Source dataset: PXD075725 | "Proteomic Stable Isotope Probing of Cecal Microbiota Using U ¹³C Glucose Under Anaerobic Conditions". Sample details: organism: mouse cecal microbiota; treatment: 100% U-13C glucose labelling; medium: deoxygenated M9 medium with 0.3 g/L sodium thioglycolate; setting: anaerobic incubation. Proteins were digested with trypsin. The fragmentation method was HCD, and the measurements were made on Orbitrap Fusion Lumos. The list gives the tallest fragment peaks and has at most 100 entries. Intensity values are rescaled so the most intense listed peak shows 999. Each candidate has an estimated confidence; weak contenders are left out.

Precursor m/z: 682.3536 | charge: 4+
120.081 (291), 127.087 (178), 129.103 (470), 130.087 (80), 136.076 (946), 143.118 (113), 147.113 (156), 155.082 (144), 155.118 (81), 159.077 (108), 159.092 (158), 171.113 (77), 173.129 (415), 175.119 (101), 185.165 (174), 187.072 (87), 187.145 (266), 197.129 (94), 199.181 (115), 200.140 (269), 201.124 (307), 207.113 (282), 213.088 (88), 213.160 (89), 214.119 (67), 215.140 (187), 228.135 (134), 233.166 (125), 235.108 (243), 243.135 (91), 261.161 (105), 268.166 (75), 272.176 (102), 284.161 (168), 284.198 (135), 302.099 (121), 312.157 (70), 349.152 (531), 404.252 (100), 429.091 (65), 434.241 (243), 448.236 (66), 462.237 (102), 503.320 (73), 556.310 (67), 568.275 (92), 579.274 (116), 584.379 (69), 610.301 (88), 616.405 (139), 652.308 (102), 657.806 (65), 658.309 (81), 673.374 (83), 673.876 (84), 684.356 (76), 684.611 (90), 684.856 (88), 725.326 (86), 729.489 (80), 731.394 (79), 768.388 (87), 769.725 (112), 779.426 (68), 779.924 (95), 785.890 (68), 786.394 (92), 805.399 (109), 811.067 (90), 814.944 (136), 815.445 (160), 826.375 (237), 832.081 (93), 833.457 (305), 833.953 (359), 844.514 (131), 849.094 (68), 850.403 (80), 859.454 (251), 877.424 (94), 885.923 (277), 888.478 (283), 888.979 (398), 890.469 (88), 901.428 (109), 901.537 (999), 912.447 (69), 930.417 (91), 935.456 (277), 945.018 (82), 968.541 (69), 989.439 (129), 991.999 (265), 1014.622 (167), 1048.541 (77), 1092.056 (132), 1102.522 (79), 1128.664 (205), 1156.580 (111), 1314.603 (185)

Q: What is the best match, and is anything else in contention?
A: LSTLESILVAEKQPDLYTDYYHK
Assignment confidence: confident, 99%

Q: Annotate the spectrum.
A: 129.103 y(1)-18; 130.087 y(1)-17; 136.076 imm Y; 147.113 y(1); 173.129 a(2); 201.124 b(2); 284.161 b(3)-18; 284.198 int. LVA; 610.301 y(4); 657.806 y(10)^2; 658.309 y(10)^2 13C; 725.326 y(5); 826.375 y(6); 850.403 y(13)^2; 885.923 y(14)^2; 935.456 y(15)^2; 989.439 y(7); 991.999 y(16)^2; 1048.541 y(17)^2; 1092.056 y(18)^2; 1102.522 y(8); 1156.580 y(19)^2; 1314.603 y(10)

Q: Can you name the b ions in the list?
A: b2.